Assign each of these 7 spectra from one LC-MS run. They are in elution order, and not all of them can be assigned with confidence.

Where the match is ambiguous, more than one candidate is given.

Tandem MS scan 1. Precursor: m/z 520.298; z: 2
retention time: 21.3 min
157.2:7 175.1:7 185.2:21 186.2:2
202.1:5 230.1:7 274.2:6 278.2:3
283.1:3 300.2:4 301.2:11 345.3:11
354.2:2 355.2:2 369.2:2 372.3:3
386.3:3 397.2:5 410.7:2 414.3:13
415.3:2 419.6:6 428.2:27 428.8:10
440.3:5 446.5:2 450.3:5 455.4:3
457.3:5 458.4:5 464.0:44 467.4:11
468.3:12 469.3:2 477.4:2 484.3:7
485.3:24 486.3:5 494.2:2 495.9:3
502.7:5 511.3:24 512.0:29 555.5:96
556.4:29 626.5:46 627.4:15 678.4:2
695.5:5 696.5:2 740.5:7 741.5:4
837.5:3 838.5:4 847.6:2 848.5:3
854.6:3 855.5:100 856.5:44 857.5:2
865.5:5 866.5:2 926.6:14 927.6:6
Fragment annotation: 855.5 is y_8, 555.5 is y_5, 626.5 is y_6, 464.0 is y_9^2, 856.5 is y_8 M+1, 556.4 is y_5 M+1, 428.2 is y_8^2, 485.3 is b_5, 511.3 is precursor-18^2, 185.2 is b_2, 627.4 is y_6 M+1, 926.6 is y_9, 414.3 is b_4, 468.3 is b_5-17, 345.3 is y_3, 467.4 is b_5-18, 740.5 is y_7, 175.1 is y_1, 927.6 is y_9 M+1, 274.2 is y_2, 440.3 is y_4-18, 457.3 is a_5, 397.2 is b_4-17, 865.5 is b_9, 695.5 is b_7, 486.3 is b_5 M+1, 458.4 is y_4, 741.5 is y_7 M+1, 838.5 is y_8-17, 300.2 is b_3, 848.5 is b_9-17, 386.3 is a_4, 278.2 is y_5^2, 283.1 is b_3-17, 415.3 is b_4 M+1, 469.3 is b_5-17 M+1, 866.5 is b_9 M+1, 847.6 is b_9-18, 678.4 is b_7-17, 696.5 is b_7 M+1
Peptide matches:
* IAN(+0.98)NAPIAVR: 95%
Bonds covered: 9 of 9

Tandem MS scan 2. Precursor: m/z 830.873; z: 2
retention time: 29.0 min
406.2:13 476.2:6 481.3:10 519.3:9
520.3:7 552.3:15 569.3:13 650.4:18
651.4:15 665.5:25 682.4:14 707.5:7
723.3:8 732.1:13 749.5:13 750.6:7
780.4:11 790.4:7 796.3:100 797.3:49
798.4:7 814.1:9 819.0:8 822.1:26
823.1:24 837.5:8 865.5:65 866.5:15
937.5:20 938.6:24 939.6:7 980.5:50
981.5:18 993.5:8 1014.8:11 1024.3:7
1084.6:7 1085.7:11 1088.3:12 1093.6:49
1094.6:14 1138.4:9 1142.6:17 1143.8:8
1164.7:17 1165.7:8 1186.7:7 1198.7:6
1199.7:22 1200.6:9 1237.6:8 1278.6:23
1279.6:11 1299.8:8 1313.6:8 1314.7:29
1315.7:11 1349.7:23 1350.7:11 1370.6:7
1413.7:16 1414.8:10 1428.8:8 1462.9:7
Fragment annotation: 937.5 is y_9, 650.4 is y_6, 406.2 is y_4, 749.5 is y_7, 519.3 is y_5 or b_5, 723.3 is b_7, 1313.6 is y_13, 1237.6 is b_12-17, 750.6 is y_7 M+1, 1084.6 is y_10, 1198.7 is y_12
Peptide matches:
* SC(+57.02)VDGGFTSVMIDGSK isolated at M+1: 90%
Bonds covered: 7 of 15

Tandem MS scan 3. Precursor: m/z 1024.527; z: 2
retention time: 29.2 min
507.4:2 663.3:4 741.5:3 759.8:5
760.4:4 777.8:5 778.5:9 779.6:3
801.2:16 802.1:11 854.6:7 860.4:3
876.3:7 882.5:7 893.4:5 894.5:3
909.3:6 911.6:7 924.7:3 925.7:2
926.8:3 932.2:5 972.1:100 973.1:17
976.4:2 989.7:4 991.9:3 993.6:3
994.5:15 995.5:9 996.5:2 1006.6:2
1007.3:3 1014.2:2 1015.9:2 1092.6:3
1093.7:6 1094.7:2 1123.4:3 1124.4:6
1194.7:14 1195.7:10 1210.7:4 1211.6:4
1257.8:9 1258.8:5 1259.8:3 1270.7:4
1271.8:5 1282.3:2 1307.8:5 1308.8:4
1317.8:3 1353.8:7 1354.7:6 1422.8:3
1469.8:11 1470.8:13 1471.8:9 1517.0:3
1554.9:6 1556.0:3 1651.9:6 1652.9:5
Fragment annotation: 994.5 is y_10, 1194.7 is y_12, 1195.7 is y_12 M+1, 995.5 is y_10 M+1, 778.5 is y_8, 911.6 is y_19^2, 854.6 is b_9, 1093.7 is y_11, 1651.9 is y_17, 893.4 is y_9, 1652.9 is y_17 M+1, 1307.8 is y_13, 1308.8 is y_13 M+1, 1270.7 is b_13, 663.3 is y_7, 894.5 is y_9 M+1, 779.6 is y_8 M+1, 741.5 is b_8, 1422.8 is y_14, 1094.7 is y_11 M+1, 507.4 is y_5
Peptide matches:
* LLAVGGDDITVTDN(+0.98)GVTSTAK: 98%
Bonds covered: 11 of 20

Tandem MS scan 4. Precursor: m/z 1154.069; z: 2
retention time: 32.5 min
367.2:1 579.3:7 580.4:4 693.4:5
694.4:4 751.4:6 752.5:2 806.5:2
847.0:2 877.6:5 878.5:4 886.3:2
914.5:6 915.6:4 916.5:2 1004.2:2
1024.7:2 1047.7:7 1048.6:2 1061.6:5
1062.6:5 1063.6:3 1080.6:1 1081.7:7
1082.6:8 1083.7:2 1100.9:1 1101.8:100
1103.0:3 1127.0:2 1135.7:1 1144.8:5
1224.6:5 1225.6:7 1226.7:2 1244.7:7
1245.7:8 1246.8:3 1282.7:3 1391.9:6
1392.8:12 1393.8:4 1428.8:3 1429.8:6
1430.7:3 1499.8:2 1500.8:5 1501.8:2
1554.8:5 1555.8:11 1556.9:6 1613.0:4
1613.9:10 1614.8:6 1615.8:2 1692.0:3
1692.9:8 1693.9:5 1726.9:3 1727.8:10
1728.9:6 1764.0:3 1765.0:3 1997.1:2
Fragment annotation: 1613.9 is b_14, 1727.8 is b_15, 1225.6 is b_10, 1047.7 is y_18^2, 1081.7 is y_10, 1244.7 is y_11, 579.3 is y_5, 1429.8 is b_12, 1391.9 is y_12, 1728.9 is b_15 M+1, 1614.8 is b_14 M+1, 1500.8 is b_13, 1554.8 is y_13, 693.4 is y_6, 1062.6 is b_9, 1144.8 is precursor-18^2, 877.6 is y_8, 1430.7 is b_12 M+1, 1282.7 is b_11, 1692.0 is y_14, 806.5 is y_7, 1501.8 is b_13 M+1, 1024.7 is y_9, 1997.1 is b_18
Peptide matches:
* IVSN(+0.98)EAHYFYGFAINPTAYK isolated at M+1: 50%
* IVSNEAHYFYGFAINPTAYK isolated at M+2: 25%
* IVSNEAHYFYGFAIN(+0.98)PTAYK isolated at M+1: 15%

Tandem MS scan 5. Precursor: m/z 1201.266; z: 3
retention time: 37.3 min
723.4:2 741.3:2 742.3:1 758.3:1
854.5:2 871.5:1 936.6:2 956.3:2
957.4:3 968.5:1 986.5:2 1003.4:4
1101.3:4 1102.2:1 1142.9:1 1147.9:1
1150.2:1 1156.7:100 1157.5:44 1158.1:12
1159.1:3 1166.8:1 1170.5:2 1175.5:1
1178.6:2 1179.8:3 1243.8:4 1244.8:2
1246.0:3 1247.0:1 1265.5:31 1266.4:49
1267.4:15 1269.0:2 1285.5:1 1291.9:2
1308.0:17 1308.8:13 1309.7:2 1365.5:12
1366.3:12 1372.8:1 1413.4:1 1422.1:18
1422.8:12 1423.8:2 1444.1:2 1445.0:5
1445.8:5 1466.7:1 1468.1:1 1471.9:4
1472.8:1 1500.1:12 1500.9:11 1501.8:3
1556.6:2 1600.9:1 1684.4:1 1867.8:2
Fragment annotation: 1422.1 is y_26^2, 1308.0 is y_24^2, 1365.5 is y_25^2, 1500.1 is y_28^2, 1471.9 is y_27^2, 956.3 is b_18^2
Peptide matches:
* ASESNLGVIDPEQVNIMLHGHDPN(+0.98)LAEMIAVASK isolated at M+1: 40%
* ASESNLGVIDPEQVN(+0.98)IMLHGHDPNLAEMIAVASK isolated at M+1: 30%
* ASESNLGVIDPEQ(+0.98)VNIMLHGHDPNLAEMIAVASK isolated at M+1: 10%
* ASESNLGVIDPEQVNIMLHGHDPNLAEMIAVASK isolated at M+2: 5%

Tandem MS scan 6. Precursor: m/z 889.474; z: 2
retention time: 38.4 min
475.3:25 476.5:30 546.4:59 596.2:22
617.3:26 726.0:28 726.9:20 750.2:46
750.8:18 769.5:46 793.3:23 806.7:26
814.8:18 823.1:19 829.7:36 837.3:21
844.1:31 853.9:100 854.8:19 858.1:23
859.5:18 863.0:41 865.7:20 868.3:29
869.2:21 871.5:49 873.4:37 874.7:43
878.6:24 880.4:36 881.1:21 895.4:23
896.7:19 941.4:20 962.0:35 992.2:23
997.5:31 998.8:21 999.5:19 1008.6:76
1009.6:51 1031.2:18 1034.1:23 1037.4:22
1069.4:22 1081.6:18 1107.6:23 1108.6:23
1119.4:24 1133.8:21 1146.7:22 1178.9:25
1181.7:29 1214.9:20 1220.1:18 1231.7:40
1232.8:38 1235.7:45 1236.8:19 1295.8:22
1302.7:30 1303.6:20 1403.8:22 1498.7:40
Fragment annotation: 1008.6 is y_9, 546.4 is y_5, 1009.6 is y_9 M+1, 769.5 is b_8, 1235.7 is y_12, 1231.7 is b_12, 1232.8 is b_12 M+1, 880.4 is precursor-18^2, 997.5 is b_10, 1302.7 is b_13, 617.3 is y_6, 475.3 is y_4, 895.4 is y_8, 1107.6 is y_10, 1403.8 is b_14, 1303.6 is b_13 M+1, 1236.8 is y_12 M+1
Peptide matches:
* LADELGAVLDYAATLNK isolated at M+1: 99%
Bonds covered: 9 of 16

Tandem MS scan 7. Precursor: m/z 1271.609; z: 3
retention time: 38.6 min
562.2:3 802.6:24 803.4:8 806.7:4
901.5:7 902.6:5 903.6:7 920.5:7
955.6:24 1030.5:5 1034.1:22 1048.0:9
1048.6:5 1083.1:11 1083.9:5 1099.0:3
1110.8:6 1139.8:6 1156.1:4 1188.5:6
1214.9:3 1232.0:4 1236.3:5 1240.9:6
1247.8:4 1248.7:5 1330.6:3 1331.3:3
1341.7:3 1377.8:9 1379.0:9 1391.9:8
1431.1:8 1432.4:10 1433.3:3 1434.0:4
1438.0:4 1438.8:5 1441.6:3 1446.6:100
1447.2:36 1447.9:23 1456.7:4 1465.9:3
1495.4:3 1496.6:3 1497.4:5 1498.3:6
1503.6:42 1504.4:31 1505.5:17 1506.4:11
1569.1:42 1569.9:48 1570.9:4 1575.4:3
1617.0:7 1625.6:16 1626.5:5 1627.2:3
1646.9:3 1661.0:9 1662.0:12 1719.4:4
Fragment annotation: 1446.6 is y_26^2, 1503.6 is y_27^2, 1569.1 is y_28^2, 802.6 is y_7, 1625.6 is y_29^2, 1048.0 is y_18^2, 1391.9 is b_25^2, 803.4 is y_7 M+1, 901.5 is y_8, 920.5 is b_8, 1030.5 is y_9, 902.6 is y_8 M+1, 1646.9 is b_15, 562.2 is b_5
Peptide matches:
* FTLEAIMNPDNASEIASN(+0.98)YEDITKIEVPDDQTVK isolated at M+1: 65%
* FTLEAIMNPDN(+0.98)ASEIASNYEDITKIEVPDDQTVK isolated at M+1: 25%
* something unlisted: 10%

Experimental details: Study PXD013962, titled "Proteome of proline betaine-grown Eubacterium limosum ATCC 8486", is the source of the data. Sample organism: Eubacterium limosum. Conditions of this sample: strain: ATCC 8486; material: cells; medium: defined medium with 50 mM proline betaine; treatment: growth substrate proline betaine. Digestion enzyme: trypsin. The experiment used Orbitrap Fusion as its mass spectrometer. Fragment tolerance: 0.5 m/z.